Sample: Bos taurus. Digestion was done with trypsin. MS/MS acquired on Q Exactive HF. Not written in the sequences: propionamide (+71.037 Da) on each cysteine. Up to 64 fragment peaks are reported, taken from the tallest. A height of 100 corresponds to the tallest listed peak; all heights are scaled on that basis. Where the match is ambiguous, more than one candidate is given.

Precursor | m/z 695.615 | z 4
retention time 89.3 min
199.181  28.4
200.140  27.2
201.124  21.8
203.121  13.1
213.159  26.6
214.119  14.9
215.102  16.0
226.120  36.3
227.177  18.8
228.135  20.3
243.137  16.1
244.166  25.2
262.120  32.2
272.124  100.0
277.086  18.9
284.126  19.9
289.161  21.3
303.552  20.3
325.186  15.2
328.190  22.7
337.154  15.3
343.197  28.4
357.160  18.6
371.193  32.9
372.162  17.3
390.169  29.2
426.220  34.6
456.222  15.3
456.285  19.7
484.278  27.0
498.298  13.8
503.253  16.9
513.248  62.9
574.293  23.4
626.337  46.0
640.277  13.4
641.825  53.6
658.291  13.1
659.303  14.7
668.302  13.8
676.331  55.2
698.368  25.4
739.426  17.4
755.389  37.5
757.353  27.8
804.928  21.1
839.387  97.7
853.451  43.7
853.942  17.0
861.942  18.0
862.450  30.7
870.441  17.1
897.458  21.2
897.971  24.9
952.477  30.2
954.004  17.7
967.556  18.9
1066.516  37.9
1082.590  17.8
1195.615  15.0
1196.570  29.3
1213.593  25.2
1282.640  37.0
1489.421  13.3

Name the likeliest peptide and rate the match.
#1 GVDVIIEM[+15.9949]LANVNLSNDLNLLSHGGR	0.99

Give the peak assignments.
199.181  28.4 [?]
200.140  27.2 [?]
201.124  21.8 [?]
203.121  13.1 [?]
213.159  26.6 [?]
214.119  14.9 [?]
215.102  16.0 [?]
226.120  36.3 [?]
227.177  18.8 [?]
228.135  20.3 [?]
243.137  16.1 [?]
244.166  25.2 [?]
262.120  32.2 [?]
272.124  100.0 [b3+]
277.086  18.9 [?]
284.126  19.9 [?]
289.161  21.3 [y3+]
303.552  20.3 [?]
325.186  15.2 [?]
328.190  22.7 [?]
337.154  15.3 [?]
343.197  28.4 [a4+]
357.160  18.6 [?]
371.193  32.9 [b4+]
372.162  17.3 [?]
390.169  29.2 [int(IEM[+15.9949])]
426.220  34.6 [y4+]
456.222  15.3 [?]
456.285  19.7 [?]
484.278  27.0 [b5+]
498.298  13.8 [?]
503.253  16.9 [int(IIEM[+15.9949])]
513.248  62.9 [y5+]
574.293  23.4 [?]
626.337  46.0 [y6+]
640.277  13.4 [?]
641.825  53.6 [y12++]
658.291  13.1 [?]
659.303  14.7 [?]
668.302  13.8 [?]
676.331  55.2 [?]
698.368  25.4 [y13++]
739.426  17.4 [y7+]
755.389  37.5 [y14++]
757.353  27.8 [?]
804.928  21.1 [y15++]
839.387  97.7 [?]
853.451  43.7 [y8+]
853.942  17.0 [?]
861.942  18.0 [y16++]
862.450  30.7 [y16++ isotope]
870.441  17.1 [?]
897.458  21.2 [y17++]
897.971  24.9 [?]
952.477  30.2 [?]
954.004  17.7 [y18++]
967.556  18.9 [?]
1066.516  37.9 [?]
1082.590  17.8 [?]
1195.615  15.0 [y11+]
1196.570  29.3 [?]
1213.593  25.2 [?]
1282.640  37.0 [y12+]
1489.421  13.3 [?]

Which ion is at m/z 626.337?
The identity of the m/z 626.337 peak is y6+: the last 6 residues (LSHGGR), charge 1+.

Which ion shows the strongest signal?
Peak m/z 272.124 -> b3+: the first 3 residues (GVD), charge 1+.

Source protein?
Zeta-crystallin (CRYZ, O97764), residues 217 to 242.